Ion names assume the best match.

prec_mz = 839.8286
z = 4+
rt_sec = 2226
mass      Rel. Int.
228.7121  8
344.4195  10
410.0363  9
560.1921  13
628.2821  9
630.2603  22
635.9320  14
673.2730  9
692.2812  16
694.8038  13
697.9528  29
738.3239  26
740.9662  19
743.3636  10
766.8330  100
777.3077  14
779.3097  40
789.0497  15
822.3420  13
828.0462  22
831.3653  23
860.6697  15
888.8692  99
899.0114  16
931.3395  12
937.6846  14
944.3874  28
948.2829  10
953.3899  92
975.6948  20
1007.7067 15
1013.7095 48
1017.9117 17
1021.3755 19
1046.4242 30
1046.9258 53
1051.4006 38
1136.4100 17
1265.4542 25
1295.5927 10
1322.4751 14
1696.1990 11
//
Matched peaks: 694.80 (y13++); 738.32 (y14++); 766.83 (y15++); 888.87 (y17++); 953.39 (y18++); 635.93 (y18+++); 1017.91 (y19++); 1046.42 (y20++); 697.95 (y20+++); 740.97 (y21+++); 779.31 (y22+++); 860.67 (y24+++); 899.01 (y25+++); 975.69 (y27+++); 1013.71 (y28+++); 1051.40 (y29+++); 777.31 (b7); 1021.38 (b9); 1136.41 (b10); 1265.45 (b11); 1322.48 (b12); 628.28 (y12-H2O++); 822.34 (y16-H2O++); 944.39 (y18-H2O++); 1046.93 (y20++ M+1)
Rank 1: GFINDDDDEDEGEEDEGSDSGDSEDDVGHKK (probable, 90%)
Precursor mass error: +10.0 ppm
Matched intensity: 78%
Bond coverage: 14 of 30
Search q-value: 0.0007
Protein's organism: Homo sapiens
Precursor neutral mass: 3355.285 Da

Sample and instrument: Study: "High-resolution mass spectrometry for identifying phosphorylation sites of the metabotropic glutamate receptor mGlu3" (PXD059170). The sample is from Homo sapiens. Conditions of this sample: strain: HEK293F; material: purified mGlu3-beta-arrestin1-scFv30 protein complex; genotype: co-expression of FLAG-mGlu3, beta-arrestin1-scFv30 and GRK2; medium: SMM293-TII expression medium; time: 48 h post-transfection; extract: Fe-NTA phosphopeptide enrichment of tryptic digest. The protease used was trypsin. MS instrument: Orbitrap Fusion | fragmentation: CID.